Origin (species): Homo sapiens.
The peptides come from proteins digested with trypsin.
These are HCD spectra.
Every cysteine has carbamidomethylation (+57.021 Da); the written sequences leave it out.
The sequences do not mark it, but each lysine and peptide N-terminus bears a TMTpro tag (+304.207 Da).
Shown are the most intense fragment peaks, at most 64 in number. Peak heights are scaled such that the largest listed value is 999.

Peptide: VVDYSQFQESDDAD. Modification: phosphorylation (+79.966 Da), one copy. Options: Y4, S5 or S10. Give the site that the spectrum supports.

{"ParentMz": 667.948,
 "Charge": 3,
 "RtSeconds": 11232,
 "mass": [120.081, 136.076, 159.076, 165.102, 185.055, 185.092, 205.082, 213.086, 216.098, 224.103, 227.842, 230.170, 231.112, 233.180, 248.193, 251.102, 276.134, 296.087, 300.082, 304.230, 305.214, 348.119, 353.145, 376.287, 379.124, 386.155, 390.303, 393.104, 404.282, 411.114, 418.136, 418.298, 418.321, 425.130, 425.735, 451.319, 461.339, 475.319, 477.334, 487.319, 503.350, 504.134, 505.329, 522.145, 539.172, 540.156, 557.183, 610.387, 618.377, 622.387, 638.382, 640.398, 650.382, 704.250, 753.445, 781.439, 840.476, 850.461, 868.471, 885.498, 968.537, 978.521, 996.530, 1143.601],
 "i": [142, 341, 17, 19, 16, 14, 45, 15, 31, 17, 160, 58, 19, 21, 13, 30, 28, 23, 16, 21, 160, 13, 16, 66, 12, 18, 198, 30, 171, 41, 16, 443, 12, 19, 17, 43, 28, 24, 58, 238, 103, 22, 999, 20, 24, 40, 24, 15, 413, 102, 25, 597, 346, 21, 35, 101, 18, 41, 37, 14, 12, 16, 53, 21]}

Fits S10, not S5: b(5) at 868.471, b(6) at 996.530 and b(7) at 1143.601. On the basis of b(4) at 781.439, b(5) at 868.471 and b(6) at 996.530, the site that fits is S10, not Y4. Site: S10. Peptide: VVDYSQFQES[Phospho]DDAD.

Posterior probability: 99%
Ion assignments:
  205.082 y(2)
  404.282 b(1)
  503.350 b(2)
  618.377 b(3)
  781.439 b(4)
  868.471 b(5)
  996.530 b(6)
  1143.601 b(7)
  850.461 b(5)-H2O
  978.521 b(6)-H2O
  376.287 a(1)
  753.445 a(4)
  840.476 a(5)
  968.537 a(6)
  120.081 imm F
  136.076 imm Y
  305.214 intact tag